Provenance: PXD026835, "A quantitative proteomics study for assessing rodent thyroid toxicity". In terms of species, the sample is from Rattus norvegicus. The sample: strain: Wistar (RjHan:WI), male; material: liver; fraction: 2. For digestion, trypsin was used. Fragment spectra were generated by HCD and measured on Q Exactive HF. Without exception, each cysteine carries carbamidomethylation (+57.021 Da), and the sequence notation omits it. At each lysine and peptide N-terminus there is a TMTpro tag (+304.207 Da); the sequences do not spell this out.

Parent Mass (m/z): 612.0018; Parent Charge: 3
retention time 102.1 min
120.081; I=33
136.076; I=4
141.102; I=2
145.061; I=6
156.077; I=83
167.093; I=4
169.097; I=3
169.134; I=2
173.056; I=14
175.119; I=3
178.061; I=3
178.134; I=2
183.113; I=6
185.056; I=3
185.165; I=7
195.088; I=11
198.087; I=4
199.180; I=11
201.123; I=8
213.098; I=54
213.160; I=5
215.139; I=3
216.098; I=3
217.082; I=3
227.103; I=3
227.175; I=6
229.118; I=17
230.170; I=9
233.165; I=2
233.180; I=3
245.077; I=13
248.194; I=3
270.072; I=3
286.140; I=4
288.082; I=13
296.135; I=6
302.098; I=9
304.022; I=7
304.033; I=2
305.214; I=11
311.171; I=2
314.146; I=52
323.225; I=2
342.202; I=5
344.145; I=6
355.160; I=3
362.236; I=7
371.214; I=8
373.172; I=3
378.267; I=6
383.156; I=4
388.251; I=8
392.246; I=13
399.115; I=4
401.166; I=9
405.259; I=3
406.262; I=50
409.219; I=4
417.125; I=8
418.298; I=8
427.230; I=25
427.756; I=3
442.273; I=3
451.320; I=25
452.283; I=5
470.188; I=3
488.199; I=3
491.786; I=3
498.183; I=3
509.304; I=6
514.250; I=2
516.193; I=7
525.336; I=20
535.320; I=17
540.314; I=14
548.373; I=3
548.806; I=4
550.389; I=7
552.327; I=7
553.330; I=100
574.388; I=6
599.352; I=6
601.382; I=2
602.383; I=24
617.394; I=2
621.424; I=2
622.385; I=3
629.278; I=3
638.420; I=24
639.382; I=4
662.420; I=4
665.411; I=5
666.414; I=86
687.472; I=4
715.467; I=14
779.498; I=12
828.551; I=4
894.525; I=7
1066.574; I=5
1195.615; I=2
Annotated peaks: 120.081: imm(F), 145.061: internal DG-CO, 156.077: y1, 173.056: internal DG, 185.165: internal VI-CO, 195.088: y2-H2O, 199.180: internal LL-CO, 201.123: internal LD-CO, 213.098: y2, 213.160: internal VI, 215.139: internal IT, 217.082: internal DE-CO, 227.175: internal LL, 229.118: internal LD, 245.077: internal DE, 286.140: internal LDG, 288.082: internal DGD, 296.135: y3-H2O, 302.098: internal GDE, 305.214: whole tag, 314.146: y3, 342.202: internal LLD, 344.145: internal DEV, 378.267: a1, 401.166: internal LDGD, 406.262: b1, 409.219: y4-H2O, 417.125: internal DGDE, 427.230: y4, 525.336: a2, 535.320: b2-H2O, 540.314: y5, 553.330: b2, 638.420: a3, 639.382: y6, 666.414: b3, 779.498: b4, 894.525: b5, 1066.574: b7, 1195.615: b8
Top hit: TFLLDGDEVIITGH
Assignment confidence: 0.99
Modified residues: only the fixed ones | Chemical formula: C77[13C]7H133N17[15N]2O26 | Precursor mass error: -0.5 ppm | Matched intensity: 72% | Backbone bonds with an ion: 12 of 13 | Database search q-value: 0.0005 | Protein: Fumarylacetoacetase (Fah, P25093) | Location: 382-395 | Specificity: one end was not made by the enzyme